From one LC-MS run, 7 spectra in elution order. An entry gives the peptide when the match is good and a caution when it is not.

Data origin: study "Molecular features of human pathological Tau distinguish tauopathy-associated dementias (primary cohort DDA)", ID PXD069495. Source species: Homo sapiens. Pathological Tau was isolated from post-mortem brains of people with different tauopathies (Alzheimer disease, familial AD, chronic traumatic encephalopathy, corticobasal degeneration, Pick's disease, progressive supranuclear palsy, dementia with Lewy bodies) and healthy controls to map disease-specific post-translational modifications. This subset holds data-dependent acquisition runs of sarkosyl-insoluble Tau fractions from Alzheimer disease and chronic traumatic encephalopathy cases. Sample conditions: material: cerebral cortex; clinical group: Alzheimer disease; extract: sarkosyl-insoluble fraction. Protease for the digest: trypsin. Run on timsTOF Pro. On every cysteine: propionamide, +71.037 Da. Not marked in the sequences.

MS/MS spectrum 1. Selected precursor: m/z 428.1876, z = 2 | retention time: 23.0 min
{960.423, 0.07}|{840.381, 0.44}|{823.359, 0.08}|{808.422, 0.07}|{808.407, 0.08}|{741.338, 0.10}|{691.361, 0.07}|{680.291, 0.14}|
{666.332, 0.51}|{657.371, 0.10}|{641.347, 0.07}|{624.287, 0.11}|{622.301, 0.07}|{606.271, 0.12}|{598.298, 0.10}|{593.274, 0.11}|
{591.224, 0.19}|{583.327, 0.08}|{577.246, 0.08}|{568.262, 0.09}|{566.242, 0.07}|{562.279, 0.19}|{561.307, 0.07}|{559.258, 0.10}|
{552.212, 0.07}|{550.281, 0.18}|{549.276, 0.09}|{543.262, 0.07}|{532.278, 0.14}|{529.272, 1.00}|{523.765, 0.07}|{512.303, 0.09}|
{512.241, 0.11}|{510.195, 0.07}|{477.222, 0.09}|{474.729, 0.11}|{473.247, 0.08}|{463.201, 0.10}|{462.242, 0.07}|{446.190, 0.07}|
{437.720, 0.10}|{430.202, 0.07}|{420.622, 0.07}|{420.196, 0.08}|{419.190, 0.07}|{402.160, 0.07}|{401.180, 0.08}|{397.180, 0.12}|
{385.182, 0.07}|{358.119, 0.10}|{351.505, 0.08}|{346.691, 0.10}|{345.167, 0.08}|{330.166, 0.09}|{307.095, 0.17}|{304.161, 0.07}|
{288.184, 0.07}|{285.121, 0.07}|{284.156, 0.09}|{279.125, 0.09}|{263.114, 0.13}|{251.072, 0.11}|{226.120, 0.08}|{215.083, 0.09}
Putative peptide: no peptide assigned

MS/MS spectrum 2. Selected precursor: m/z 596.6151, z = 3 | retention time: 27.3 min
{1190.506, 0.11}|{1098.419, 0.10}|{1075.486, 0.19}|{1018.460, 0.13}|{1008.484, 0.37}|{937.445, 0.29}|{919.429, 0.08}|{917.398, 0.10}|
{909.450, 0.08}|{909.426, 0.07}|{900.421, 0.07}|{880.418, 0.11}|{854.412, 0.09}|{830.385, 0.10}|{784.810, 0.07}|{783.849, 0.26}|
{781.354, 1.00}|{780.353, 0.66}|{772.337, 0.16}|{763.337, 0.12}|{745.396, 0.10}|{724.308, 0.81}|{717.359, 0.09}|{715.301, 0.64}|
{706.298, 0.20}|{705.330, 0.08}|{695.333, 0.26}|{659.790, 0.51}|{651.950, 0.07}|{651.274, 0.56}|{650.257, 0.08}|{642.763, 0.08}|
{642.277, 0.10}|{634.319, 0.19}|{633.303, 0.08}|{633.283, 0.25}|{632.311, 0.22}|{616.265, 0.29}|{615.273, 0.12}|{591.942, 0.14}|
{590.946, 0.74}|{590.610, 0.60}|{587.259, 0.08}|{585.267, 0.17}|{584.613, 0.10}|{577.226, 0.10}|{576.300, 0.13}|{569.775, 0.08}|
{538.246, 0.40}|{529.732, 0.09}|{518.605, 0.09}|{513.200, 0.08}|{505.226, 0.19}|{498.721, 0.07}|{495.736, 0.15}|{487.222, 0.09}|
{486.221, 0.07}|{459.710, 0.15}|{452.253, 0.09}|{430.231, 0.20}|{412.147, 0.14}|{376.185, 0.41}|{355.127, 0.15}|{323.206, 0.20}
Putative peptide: QVIEQN(+0.98)GTHFQEGDGK (confidence 98%)
Backbone bonds with an ion: 11 of 15; Source protein: Dystonin (DST, Q03001); Order not fixed by the main ion series: V2-I3, G13-K16
Fragment matches:
b3-H2O 323.206
y4 376.185
b4-H2O 452.253
IEQN(+0.98) internal 486.221
y5-H2O 487.222
b9-H2O²⁺ 495.736
y5 505.226
y10-NH3²⁺ 529.732
y10²⁺ 538.246
p-H2O³⁺ 590.610
p-NH3³⁺ 590.946
y6-H2O 615.273
y6-NH3 616.265
y6 633.283
b11-H2O²⁺ 633.303
y12-NH3²⁺ 651.274
y12²⁺ 659.790
b6-H2O 695.333
y13-H2O²⁺ 715.301
y13²⁺ 724.308
y7-NH3 763.337
y14-NH3²⁺ 772.337
y7 780.353
b14-H2O²⁺ 783.849
y15²⁺ 830.385
y8 917.398
b9 1008.484
y9 1018.460
y10 1075.486
y11 1190.506

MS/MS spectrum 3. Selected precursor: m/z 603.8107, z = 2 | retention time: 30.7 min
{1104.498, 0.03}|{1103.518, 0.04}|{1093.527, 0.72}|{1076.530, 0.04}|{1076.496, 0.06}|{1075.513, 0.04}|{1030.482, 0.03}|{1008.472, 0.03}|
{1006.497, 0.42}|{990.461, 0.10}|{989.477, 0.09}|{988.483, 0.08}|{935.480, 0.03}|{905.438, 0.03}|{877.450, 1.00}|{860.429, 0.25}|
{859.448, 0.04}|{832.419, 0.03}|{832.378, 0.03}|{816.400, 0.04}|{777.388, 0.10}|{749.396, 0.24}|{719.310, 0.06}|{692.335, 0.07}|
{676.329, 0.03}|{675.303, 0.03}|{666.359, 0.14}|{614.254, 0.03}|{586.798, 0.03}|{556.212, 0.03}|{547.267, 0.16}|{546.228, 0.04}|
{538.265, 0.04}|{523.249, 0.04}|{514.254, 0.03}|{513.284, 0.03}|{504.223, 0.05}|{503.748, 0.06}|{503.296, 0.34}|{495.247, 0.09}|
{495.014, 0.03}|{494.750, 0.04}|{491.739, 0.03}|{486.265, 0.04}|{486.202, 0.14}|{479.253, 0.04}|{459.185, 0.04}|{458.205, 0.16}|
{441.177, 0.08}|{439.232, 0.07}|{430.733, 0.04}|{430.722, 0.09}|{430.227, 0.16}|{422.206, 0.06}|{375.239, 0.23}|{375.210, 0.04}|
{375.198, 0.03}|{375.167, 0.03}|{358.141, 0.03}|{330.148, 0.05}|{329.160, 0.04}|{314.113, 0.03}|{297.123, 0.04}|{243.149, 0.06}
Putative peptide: ISEQT(-18.01)YQLSR (confidence 90%)
Backbone bonds with an ion: 7 of 9; Source protein: Syntaxin-binding protein 1 (STXBP1, P61764); Order not fixed by the main ion series: L8-R10
Fragment matches:
QT(-18.01)Y internal 375.167
y6²⁺ 375.198
y3 375.239
y7-H2O²⁺ 430.227
y7-NH3²⁺ 430.722
y7²⁺ 439.232
y4-NH3 486.265
y8-H2O²⁺ 494.750
y8-NH3²⁺ 495.247
y4 503.296
y8²⁺ 503.748
b5-H2O 523.249
y9-H2O²⁺ 538.265
y9²⁺ 547.267
y5 666.359
y6 749.396
b7 832.378
y7-H2O 859.448
y7-NH3 860.429
y7 877.450
y8-H2O 988.483
y8-NH3 989.477
y8 1006.497
y9-H2O 1075.513
y9-NH3 1076.496
y9 1093.527

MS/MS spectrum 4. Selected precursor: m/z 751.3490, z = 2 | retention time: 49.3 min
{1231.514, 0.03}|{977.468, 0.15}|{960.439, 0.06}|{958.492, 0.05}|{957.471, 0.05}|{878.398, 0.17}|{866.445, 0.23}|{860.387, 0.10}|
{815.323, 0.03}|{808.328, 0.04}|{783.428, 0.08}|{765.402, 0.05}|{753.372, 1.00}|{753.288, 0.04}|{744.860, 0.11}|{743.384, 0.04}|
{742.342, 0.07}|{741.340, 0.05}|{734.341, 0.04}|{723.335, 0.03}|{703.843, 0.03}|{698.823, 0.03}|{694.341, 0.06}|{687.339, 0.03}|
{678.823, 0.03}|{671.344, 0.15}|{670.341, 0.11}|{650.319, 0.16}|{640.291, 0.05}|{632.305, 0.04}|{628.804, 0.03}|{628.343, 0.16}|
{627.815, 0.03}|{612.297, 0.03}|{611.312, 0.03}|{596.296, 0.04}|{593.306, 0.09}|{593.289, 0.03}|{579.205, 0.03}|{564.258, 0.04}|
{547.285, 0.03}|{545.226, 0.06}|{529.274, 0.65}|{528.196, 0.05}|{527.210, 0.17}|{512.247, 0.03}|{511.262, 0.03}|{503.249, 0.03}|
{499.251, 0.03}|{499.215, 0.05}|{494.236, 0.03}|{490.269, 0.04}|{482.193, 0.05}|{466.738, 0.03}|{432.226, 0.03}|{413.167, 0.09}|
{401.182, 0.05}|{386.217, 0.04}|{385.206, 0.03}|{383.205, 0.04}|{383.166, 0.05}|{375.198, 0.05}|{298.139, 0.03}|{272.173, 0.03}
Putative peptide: DSN(+0.98)NLCLHFNPR (confidence 50%); or DSNN(+0.98)LCLHFNPR (confidence 40%)
Source protein: Galectin-1 (LGALS1, P09382)
Fragment matches (first sequence):
y2 272.173
y3 386.217
b5-H2O 527.210
b5-NH3 528.196
b5 545.226
y10²⁺ 650.319
y5 670.341
p-H2O²⁺ 742.342
y6 783.428
b7-NH3 815.323
y7 957.471

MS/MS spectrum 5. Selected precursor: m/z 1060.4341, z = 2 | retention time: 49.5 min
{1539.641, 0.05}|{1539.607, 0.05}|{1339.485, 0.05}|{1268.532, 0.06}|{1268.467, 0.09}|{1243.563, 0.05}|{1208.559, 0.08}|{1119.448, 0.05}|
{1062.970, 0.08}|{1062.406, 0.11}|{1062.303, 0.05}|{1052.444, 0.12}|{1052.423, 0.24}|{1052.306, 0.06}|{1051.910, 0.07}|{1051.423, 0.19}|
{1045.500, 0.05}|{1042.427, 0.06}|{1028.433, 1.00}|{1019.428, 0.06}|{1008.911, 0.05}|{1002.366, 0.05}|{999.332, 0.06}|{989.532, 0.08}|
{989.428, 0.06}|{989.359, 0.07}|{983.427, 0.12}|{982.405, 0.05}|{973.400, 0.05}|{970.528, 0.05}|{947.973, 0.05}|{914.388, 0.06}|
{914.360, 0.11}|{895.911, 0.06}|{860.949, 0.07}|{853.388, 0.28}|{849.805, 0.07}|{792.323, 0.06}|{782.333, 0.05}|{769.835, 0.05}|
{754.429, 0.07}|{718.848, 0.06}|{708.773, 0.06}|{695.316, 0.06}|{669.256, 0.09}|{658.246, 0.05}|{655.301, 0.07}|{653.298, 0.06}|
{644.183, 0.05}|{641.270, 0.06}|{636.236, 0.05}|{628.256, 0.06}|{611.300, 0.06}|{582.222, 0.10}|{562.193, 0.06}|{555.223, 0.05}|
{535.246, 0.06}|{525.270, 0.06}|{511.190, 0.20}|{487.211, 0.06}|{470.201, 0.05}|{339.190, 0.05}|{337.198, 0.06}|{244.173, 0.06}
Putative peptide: YEAM(+15.99)ASSNMHEAEEWYR (confidence 70%)
Fragment matches:
b4 511.190
b5 582.222
y4 653.298
b6 669.256
y12²⁺ 769.835
y5 782.333
y6 853.388
y15²⁺ 914.388
p-CH4SO²⁺ 1028.433
p-H2O²⁺ 1051.423
p-NH3²⁺ 1051.910

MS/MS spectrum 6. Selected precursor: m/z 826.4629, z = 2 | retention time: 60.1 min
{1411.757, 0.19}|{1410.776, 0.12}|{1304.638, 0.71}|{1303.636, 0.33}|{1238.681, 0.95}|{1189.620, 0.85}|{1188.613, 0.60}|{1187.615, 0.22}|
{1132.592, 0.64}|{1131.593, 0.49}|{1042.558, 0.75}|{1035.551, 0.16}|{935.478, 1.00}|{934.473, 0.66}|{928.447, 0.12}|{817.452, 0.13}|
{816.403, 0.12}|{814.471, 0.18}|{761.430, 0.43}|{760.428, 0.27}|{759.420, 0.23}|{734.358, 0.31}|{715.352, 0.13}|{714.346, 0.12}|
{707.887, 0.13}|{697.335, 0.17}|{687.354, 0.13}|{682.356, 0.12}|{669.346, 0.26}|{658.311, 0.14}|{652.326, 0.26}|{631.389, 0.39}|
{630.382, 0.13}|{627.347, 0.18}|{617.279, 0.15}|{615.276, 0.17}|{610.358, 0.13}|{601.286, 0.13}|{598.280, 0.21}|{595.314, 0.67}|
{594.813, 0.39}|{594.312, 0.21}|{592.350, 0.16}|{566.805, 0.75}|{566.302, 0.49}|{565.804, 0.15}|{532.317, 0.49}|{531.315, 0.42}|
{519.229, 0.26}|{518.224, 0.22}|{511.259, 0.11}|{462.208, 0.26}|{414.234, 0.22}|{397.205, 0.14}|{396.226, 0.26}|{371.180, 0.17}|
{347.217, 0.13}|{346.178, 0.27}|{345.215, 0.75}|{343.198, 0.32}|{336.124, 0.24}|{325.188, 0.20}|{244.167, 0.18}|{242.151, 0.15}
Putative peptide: LQTAPVPMPDLKN(+0.98)VK (confidence 45%)
Fragment matches:
b2 242.151
b3-H2O 325.188
b3 343.198
b4-H2O 396.226
b4-NH3 397.205
b4 414.234
b6-H2O 592.350
b6 610.358
y7 814.471
p-H2O²⁺ 817.452
y9 1042.558
y11 1238.681
y13 1410.776

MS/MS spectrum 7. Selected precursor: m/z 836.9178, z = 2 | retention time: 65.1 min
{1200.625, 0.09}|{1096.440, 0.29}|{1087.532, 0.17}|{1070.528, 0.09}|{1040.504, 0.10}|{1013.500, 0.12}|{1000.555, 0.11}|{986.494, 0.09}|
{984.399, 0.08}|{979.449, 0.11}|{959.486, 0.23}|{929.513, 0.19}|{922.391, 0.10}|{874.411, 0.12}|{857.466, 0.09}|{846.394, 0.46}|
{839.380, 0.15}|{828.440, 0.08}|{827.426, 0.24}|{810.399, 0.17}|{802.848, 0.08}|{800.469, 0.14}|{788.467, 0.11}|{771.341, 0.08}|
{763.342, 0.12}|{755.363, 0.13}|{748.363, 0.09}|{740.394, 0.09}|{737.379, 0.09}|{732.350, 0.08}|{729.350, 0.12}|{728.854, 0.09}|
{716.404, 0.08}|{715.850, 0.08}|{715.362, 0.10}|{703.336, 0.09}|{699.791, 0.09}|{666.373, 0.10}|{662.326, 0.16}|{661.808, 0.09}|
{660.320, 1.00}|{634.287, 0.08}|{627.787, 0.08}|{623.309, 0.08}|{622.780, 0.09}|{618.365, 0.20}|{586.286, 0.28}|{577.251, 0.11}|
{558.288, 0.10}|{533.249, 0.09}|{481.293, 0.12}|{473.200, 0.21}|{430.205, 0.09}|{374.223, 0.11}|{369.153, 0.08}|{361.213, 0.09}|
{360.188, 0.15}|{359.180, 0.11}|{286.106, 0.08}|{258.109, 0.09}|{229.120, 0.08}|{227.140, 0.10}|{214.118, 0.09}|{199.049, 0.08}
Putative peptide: SEQQLQLWPSDVDK (confidence 90%)
Backbone bonds with an ion: 6 of 13; Source protein: 2',3'-cyclic-nucleotide 3'-phosphodiesterase (CNP, P09543); Order not fixed by the main ion series: S1-Q4, P9-D11, V12-K14
Fragment matches:
y3 361.213
b4 473.200
a5 558.288
b5 586.286
y6 660.320
b7-NH3 810.399
b7 827.426
y7 846.394
y8 959.486
b8 1013.500
y9-NH3 1070.528
y9 1087.532
y10 1200.625